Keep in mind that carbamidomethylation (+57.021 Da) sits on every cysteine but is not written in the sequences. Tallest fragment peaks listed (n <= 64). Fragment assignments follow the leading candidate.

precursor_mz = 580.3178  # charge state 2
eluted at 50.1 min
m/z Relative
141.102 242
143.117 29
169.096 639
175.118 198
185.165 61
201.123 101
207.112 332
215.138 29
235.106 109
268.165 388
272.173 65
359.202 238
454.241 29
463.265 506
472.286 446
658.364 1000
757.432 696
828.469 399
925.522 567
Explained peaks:
int(AP-CO) 141.102
int(AP) 169.096
y1 175.118
int(IS) 201.123
a2 207.112
b2 235.106
int(PAV) 268.165
y2 272.173
y3 359.202
int(PAVW) 454.241
y8++ 463.265
y4 472.286
y5 658.364
y6 757.432
y7 828.469
y8 925.522
First choice: YAPAVWISPR - 0.99
PTMs: none
Elemental formula: C56H82N14O13
Monoisotopic mass: 1158.6186 Da
Explained intensity: 98%

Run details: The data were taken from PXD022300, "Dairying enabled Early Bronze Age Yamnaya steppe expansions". Conditions of this sample: organism: Homo sapiens; material: dental calculus (ancient). The protease used was trypsin. MS instrument: Q Exactive HF.